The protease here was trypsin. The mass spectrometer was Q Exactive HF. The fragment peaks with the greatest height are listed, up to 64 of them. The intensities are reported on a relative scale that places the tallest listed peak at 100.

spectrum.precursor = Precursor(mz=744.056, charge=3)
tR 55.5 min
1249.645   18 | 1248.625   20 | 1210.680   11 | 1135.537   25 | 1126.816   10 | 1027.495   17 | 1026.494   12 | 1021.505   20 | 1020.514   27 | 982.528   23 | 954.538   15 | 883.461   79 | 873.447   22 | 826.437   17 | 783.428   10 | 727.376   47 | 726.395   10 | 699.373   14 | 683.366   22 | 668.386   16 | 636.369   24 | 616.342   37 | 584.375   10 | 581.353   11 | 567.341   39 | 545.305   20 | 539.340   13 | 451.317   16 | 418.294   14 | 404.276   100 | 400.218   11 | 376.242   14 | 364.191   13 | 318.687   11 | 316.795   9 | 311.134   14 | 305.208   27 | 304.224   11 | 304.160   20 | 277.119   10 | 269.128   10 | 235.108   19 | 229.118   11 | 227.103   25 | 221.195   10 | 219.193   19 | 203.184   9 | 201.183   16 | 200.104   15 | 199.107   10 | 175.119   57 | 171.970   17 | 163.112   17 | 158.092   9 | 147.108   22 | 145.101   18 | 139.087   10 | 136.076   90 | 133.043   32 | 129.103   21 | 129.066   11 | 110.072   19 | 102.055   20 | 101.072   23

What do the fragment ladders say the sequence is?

The precursor at m/z 744.056, charge 3+, has a neutral mass of 2229.146 Da.

In the y series, reading runs from the C-terminus and begins at water plus a proton (19.018):
y1 175.119: +156.101 = R
y2 304.160: +129.041 = E
y4 545.305: +241.145 = a gap that could be L/I + Q
y5 616.342: +71.037 = A
y7 873.447: +257.105 = a gap that could be A + W, or E + Q
y8 1020.514: +147.067 = F
y9 1135.537: +115.023 = D
y10 1248.625: +113.088 = L/I
Step from the last y ion to MH+: 981.53 = a stretch that the mass alone does not identify

b ions in order from the N-terminus, measured from a proton (1.007):
b1 404.276: +403.269 = V with the terminal +304.21
b2 567.341: +163.065 = Y
b3 727.376: +160.035 = C(+57.02)
b4 826.437: +99.061 = V
b5 883.461: +57.024 = G
b6 982.528: +99.067 = V

Putting the steps together: [+304.2054]-VYC[+57.0215]VGVLDF[257.105]A[241.145]ER. This is not a full sequence. Any L could be I.

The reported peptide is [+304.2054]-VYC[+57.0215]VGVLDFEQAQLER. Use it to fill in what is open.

257.105 Da is EQ, whose residues add up to 257.101.
241.145 Da is QL, whose residues add up to 241.143.
Its calculated mass is 2229.141 Da, and the precursor gives 2229.146.

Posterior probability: 0.99
Peak identities:
  404.276 b1
  136.076 immonium Y
  883.461 b5
  175.119 y1
  727.376 b3
  567.341 b2
  616.342 y5
  133.043 immonium C(cam)
  1020.514 y8
  1135.537 y9
  982.528 b6
  101.072 immonium Q
  873.447 y7
  102.055 immonium E
  1248.625 y10
  545.305 y4
  304.160 y2
  826.437 b4
  200.104 internal QA
  954.538 a6
  699.373 a3
  364.191 y6-NH3²⁺
  539.340 a2
  400.218 y3-NH3
  229.118 internal LD
  277.119 internal FE
  726.395 y6-H2O
  158.092 y1-NH3